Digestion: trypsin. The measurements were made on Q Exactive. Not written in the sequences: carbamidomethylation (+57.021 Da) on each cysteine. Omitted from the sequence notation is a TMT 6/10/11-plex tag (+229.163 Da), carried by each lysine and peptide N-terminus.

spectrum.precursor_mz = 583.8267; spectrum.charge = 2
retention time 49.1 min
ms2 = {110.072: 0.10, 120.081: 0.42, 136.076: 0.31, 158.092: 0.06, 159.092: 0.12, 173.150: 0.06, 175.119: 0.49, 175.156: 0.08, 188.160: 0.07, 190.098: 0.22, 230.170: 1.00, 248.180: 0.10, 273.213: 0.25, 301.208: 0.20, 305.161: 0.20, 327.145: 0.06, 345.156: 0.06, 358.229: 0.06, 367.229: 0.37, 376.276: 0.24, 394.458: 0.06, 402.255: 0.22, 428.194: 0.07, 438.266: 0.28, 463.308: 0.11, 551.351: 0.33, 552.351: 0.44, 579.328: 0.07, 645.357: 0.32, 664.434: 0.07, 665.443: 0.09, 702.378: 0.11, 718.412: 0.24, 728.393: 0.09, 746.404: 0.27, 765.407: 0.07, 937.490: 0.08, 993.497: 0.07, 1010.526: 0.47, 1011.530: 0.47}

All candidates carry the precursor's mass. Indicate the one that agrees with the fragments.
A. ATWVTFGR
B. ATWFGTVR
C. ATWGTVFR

Chosen: C (ATWGTVFR).

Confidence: 99%
Fragment matches:
120.08,immonium F
158.09,y1-NH3
159.09,immonium W
175.12,y1
230.17,cleaved tag
273.21,a1
301.21,b1
305.16,y2-NH3
327.15,int(TWG-H2O)
345.16,int(TWG)
402.26,b2
579.33,y5
645.36,b4
718.41,a5
728.39,b5-H2O
746.40,b5
765.41,y6